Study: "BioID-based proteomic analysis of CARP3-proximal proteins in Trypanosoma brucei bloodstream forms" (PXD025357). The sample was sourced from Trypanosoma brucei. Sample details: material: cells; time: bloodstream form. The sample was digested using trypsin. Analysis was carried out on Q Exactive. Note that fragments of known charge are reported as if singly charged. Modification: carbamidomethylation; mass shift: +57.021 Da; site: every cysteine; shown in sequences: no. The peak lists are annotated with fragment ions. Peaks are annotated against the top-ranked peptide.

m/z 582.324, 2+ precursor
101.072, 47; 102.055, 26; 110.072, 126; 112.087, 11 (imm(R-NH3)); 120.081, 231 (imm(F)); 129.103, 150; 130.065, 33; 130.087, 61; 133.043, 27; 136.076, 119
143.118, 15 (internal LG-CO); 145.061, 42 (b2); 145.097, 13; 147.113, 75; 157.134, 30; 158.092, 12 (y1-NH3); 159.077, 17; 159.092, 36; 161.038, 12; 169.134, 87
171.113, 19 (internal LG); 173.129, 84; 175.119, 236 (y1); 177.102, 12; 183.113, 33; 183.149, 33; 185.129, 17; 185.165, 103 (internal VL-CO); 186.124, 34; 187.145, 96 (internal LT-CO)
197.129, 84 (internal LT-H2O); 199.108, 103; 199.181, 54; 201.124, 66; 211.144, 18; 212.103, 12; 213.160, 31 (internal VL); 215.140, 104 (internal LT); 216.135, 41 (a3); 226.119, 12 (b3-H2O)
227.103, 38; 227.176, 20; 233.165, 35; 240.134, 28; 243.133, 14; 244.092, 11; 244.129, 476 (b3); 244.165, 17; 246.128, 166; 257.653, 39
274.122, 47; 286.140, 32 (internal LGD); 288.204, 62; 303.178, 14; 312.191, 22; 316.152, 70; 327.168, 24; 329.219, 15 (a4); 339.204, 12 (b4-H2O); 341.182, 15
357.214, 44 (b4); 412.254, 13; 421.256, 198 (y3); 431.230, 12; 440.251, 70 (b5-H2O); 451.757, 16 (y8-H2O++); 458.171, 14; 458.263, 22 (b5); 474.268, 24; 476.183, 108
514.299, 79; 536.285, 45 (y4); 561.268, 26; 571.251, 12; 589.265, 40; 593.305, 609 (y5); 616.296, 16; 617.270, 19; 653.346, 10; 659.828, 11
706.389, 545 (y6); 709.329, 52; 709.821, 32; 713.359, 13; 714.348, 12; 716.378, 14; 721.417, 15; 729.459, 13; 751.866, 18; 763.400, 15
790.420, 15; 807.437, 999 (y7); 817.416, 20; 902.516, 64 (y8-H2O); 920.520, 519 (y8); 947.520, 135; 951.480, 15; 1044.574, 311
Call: SGVLTLGDFVR
Estimated confidence: secure, 99%
Not ruled out: nothing close
Formula: C52H86N14O16
Calculated monoisotopic mass: 1162.6346 Da
Explained intensity: 61%
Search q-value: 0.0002
Organism: Trypanosoma brucei
Precursor neutral mass: 1162.633 Da
Order not shown by the fragments: S1-G2, F9-V10